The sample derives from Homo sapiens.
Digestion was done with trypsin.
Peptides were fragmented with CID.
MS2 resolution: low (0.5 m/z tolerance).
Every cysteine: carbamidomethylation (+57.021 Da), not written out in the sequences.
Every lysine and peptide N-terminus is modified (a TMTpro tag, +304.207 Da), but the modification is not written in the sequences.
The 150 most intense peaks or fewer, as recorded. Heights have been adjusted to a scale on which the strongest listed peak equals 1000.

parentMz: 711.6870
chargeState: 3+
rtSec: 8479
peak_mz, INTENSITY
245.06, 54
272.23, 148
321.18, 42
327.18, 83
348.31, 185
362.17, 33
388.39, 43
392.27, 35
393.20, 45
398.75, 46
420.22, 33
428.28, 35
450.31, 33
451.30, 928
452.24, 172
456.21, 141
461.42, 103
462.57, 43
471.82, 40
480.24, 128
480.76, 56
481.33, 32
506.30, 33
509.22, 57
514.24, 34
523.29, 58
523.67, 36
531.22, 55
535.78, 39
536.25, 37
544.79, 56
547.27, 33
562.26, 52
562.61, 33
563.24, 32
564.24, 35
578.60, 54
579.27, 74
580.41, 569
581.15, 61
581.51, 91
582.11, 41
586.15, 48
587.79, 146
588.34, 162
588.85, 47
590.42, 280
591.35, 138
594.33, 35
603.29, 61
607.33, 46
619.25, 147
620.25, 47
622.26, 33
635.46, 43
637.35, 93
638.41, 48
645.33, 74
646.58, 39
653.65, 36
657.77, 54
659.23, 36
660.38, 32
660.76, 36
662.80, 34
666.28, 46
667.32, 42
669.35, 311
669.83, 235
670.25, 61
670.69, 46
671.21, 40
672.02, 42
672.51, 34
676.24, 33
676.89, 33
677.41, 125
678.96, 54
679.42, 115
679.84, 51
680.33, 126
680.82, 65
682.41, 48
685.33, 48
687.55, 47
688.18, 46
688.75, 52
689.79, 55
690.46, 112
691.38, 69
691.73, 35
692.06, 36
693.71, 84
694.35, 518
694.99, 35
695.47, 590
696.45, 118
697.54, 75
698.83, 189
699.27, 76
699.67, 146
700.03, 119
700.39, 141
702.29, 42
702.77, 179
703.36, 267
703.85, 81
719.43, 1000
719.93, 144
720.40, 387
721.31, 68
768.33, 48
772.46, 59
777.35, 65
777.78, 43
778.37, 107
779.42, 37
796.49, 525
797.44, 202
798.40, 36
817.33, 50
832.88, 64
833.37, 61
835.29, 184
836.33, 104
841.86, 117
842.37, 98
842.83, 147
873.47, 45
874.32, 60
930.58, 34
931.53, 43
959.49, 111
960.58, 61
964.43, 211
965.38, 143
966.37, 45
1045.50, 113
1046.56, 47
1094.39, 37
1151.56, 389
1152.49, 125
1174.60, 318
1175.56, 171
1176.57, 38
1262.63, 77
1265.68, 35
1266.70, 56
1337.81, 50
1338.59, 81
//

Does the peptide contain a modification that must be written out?
No reportable modification.

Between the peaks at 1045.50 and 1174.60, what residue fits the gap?
The match is glutamate (E): gap 129.10, residue mass 129.04.

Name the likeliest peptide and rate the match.
GVEEPGGDEYTDEK
Confidence in the match: 99%

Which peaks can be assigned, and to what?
{"348.31": "y3++", "451.30": "y1", "452.24": "y1 iso1", "461.42": "b2", "462.57": "b2 iso1", "580.41": "y2", "587.79": "b9++", "590.42": "b3", "591.35": "b3 iso1", "669.35": "b10++", "677.41": "y3-H2O", "695.47": "y3", "696.45": "y3 iso1", "698.83": "y10-H2O++", "719.43": "b4", "719.93": "b11++", "778.37": "y4-H2O", "796.49": "y4", "797.44": "y4 iso1", "841.86": "b13++", "873.47": "b6", "930.58": "b7", "959.49": "y5", "960.58": "y5 iso1", "1045.50": "b8", "1046.56": "b8 iso1", "1174.60": "b9", "1175.56": "b9 iso1"}

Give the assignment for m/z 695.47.
The identity of the m/z 695.47 peak is y3: the last 3 residues (DEK), charge 1+.

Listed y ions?
y1, y2, y3, y4 and y5.

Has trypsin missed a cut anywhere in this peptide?
Missed cleavages: none.

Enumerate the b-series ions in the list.
b2, b3, b4, b6, b7, b8, b9, b10, b11 and b13.